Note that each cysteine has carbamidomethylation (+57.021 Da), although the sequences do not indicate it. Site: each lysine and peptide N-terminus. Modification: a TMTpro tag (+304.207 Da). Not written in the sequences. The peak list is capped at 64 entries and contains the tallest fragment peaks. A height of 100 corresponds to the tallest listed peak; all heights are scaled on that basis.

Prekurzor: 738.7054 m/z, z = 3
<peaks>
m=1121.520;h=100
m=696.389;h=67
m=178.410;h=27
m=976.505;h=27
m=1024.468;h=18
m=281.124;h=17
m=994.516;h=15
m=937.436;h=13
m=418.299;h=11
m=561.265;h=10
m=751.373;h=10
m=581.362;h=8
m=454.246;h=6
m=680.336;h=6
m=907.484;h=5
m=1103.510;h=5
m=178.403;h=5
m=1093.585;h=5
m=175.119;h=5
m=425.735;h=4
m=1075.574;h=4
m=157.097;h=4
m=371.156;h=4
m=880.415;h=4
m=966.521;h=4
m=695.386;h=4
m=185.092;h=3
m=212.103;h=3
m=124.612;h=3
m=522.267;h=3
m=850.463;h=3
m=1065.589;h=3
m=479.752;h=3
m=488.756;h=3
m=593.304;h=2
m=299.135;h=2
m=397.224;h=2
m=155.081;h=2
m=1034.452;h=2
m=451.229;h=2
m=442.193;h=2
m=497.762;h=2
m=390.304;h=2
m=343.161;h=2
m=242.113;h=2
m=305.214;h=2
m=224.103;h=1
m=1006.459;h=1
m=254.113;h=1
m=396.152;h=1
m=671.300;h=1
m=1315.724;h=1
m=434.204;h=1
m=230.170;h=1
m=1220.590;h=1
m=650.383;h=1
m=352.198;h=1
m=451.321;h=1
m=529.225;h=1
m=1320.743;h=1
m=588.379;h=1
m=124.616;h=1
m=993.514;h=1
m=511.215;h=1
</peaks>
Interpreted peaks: 1121.52 -> y11+; 696.39 -> b3+; 976.51 -> b7-H2O+; 1024.47 -> y10+; 994.52 -> b7+; 937.44 -> y9+; 418.30 -> b1+; 561.27 -> y11++; 751.37 -> y7+; 581.36 -> b2+; 680.34 -> y6+; 907.48 -> b6+; 1103.51 -> y11-H2O+; 1093.59 -> b8+; 175.12 -> y1+; 1075.57 -> b8-H2O+; 157.10 -> internal PS-CO; 371.16 -> internal PSGE; 880.42 -> y8+; 966.52 -> a7+; 185.09 -> internal PS; 212.10 -> internal PGG; 522.27 -> y4+; 850.46 -> b5+; 1065.59 -> a8+; 593.30 -> y5+; 299.14 -> internal PGGS; 155.08 -> internal PG; 451.23 -> y3+; 442.19 -> internal PSGEA; 390.30 -> a1+; 242.11 -> internal PSG; 305.21 -> cleaved tag; 224.10 -> internal PSG-H2O; 1006.46 -> y10-H2O+; 434.20 -> y3-NH3+; 1220.59 -> y12+; 529.23 -> internal PSGEAS
Proposed peptides:
* IYDPGGSVPSGEASAAFER [0.99]
Elemental formula: C91[13C]7H149N23[15N]2O33 | Precursor mass error: +0.8 ppm | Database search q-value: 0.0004 | Neutral mass: 2213.094 Da

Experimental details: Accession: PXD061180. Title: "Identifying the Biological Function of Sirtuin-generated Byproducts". The sample under study is from Homo sapiens. Cleaved with trypsin. Instrument = Orbitrap Fusion Lumos; fragmentation = HCD.